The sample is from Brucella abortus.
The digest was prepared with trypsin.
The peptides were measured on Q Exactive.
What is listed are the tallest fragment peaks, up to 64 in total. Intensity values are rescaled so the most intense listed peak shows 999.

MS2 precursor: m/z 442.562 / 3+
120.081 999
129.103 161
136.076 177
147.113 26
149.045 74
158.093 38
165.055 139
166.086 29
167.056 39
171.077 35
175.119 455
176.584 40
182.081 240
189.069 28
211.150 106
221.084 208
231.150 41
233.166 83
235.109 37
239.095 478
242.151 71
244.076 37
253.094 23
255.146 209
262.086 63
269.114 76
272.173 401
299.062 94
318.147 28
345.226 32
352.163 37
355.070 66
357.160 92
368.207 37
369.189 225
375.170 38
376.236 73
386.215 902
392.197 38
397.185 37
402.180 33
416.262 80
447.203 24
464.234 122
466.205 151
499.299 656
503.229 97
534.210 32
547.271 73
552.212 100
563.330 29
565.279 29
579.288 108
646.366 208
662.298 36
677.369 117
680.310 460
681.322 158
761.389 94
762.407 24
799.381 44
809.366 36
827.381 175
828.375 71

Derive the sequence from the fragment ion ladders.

The neutral mass of the precursor (m/z 442.562, 3+) is 1324.664 Da.

From a start of water plus a proton (19.018), the y ions read from the C-terminal end:
y1 175.119: +156.101 = R
y2 272.173: +97.054 = P
y3 386.215: +114.042 = N
y4 499.299: +113.084 = L/I
y5 646.366: +147.067 = F
y6 761.389: +115.023 = D
Whole peptide (MH+) minus the last y ion: 564.28 = residues not identified by this step

The b ladder begins at 1.007 (a proton) and is read from the N-terminus:
b ion 464.234: +463.227 = residues not identified by this step
b ion 565.279: +101.045 = T
b ion 680.310: +115.031 = D
b ion 827.381: +147.071 = F

What the steps support is [463.227]TDFLNPR; they leave the rest open. L = Leu or Ile.

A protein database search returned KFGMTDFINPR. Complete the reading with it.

Gap 463.227 -> KFGM (463.225)
Calculated mass 1324.660 Da; observed 1324.664 Da.

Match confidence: 99%
Ion assignments: imm. F = 120.081; y1-NH3 = 158.093; y1 = 175.119; int GM = 189.069; y2-NH3 = 255.146; y2 = 272.173; y3-H2O = 368.207; y3-NH3 = 369.189; y3 = 386.215; b4-NH3 = 447.203; b4 = 464.234; y4 = 499.299; b5-H2O = 547.271; b5 = 565.279; y5 = 646.366; b6-H2O = 662.298; b6 = 680.310; y6 = 761.389; a7 = 799.381; b7-H2O = 809.366; b7 = 827.381